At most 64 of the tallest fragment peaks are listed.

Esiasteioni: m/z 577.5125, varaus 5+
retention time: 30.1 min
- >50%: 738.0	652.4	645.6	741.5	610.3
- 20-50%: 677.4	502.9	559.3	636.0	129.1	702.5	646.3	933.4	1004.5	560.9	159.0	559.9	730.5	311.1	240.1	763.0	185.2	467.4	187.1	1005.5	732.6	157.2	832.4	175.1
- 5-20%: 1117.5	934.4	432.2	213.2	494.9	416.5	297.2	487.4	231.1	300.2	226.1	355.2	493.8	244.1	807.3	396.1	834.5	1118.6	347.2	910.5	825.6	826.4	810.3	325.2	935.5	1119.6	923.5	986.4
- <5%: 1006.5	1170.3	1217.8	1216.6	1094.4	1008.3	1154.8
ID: KHFNTGPKPSSTAAGVSVIATTALDKER [99%]
Chemical formula: C125H207N37O41; Calculated mass: 2882.5250 Da; Explained intensity: 48%; Backbone bonds with an ion: 13 of 27; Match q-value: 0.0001; Protein: Serine/threonine-protein kinase DCLK1 (Dclk1, Q9JLM8); Location: 683-710; Observed mass: 2882.526 Da; Order not fixed by the main ion series: K1-K8, P9-S10, S11-A13, T22-D25, K26-E27
Marked peaks:
ion	m/z
y1-H2O	157.2
y1	175.1
b3-NH3	396.1
y3	432.2
y8^2	467.4
y14^3	487.4
b15^3	494.9
y9^2	502.9
y10^2	559.3
b5-H2O	610.3
y12^2	652.4
b13^2	677.4
y14^2	730.5
b15-H2O^2	732.6
b15^2	741.5
b17-H2O^2	825.6
y7	832.4
b17^2	834.5
b8	910.5
y8	933.4
y8+i	934.4
y9-H2O	986.4
y9	1004.5
y9+i	1005.5
b10	1094.4
y10	1117.5
y10+i	1118.6
y24-H2O^2	1170.3
y11	1216.6
b25-H2O^2	1217.8

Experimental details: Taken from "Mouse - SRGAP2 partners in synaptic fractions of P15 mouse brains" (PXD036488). Sample species: Mus musculus. Recorded for this sample: strain: Swiss; material: brain synaptic membrane fraction; time: postnatal day 15; extract: co-immunoprecipitation, on-bead tryptic digest. The proteins had been digested by trypsin. Fragment spectra were generated by HCD and measured on Orbitrap Fusion. Fragment tolerance: 0.5 m/z.